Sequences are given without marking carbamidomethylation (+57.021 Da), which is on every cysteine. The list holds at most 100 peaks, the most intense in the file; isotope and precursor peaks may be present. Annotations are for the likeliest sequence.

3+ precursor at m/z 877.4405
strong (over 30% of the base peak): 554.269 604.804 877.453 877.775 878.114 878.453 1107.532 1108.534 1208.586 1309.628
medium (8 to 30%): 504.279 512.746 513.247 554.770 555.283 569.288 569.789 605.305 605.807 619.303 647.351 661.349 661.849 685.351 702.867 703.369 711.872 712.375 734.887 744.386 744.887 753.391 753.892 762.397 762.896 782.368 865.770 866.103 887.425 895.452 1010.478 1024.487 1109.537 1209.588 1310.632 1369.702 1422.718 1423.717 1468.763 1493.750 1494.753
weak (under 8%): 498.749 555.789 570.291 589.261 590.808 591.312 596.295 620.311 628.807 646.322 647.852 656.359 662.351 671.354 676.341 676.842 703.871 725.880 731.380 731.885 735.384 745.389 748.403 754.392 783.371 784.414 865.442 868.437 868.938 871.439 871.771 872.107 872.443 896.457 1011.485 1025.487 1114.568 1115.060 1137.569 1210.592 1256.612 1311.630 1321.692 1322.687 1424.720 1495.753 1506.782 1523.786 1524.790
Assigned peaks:
1107.532 → y9
1108.534 → y9 isotope
604.804 → b11^2
554.269 → y9^2
1309.628 → y11
512.746 → b9^2
605.305 → b11^2 isotope
569.288 → b10^2
1310.632 → y11 isotope
554.770 → y9^2 isotope
661.349 → b12^2
1493.750 → y13
782.368 → y6
1109.537 → y9 2nd isotope
702.867 → b13-H2O^2
1494.753 → y13 isotope
513.247 → b9^2 isotope
661.849 → b12^2 isotope
753.391 → b14-H2O^2
753.892 → b14-H2O^2 isotope
895.452 → y7
703.369 → b13-H2O^2 isotope
569.789 → b10^2 isotope
762.397 → b14^2
712.375 → b13^2 isotope
504.279 → y4
711.872 → b13^2
605.807 → b11^2 2nd isotope
1024.487 → b9
762.896 → b14^2 isotope
1010.478 → y8
887.425 → b8
619.303 → y5
871.771 → parent-H2O^3 isotope
783.371 → y6 isotope
1311.630 → y11 2nd isotope
1523.786 → b14
1495.753 → y13 2nd isotope
896.457 → y7 isotope
872.443 → parent-H2O^3 3rd isotope
1321.692 → b12
1524.790 → b14 isotope
872.107 → parent-H2O^3 2nd isotope
754.392 → b14-H2O^2 2nd isotope
662.351 → b12^2 2nd isotope
589.261 → b5
703.871 → b13-H2O^2 2nd isotope
871.439 → parent-H2O^3
1322.687 → b12 isotope
868.938 → b16^2 isotope
620.311 → y5 isotope
1011.485 → y8 isotope
1137.569 → b10
868.437 → b16^2
1025.487 → b9 isotope
596.295 → b11-NH3^2
570.291 → b10^2 2nd isotope
Hits:
  [-17.0265]-QYKGEGIQHLALTTPDIYDTVER [0.99]
Formula: C117H180N30O39 | Error: -1.0 ppm | Share of listed intensity explained: 61% | Backbone bonds with an ion: 13 of 22 | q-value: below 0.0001 | Protein: 4-hydroxyphenylpyruvate dioxygenase (hppD, Q1D8M0) | Species: Myxococcus xanthus | Precursor neutral mass: 2629.300 Da

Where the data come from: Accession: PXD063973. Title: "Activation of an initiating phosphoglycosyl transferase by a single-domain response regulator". The sample material stems from Myxococcus xanthus DK 1622. Experimental condition: strain: DK1622 background; material: cells. The protease here was trypsin. Acquisition: HCD on Orbitrap Exploris 480.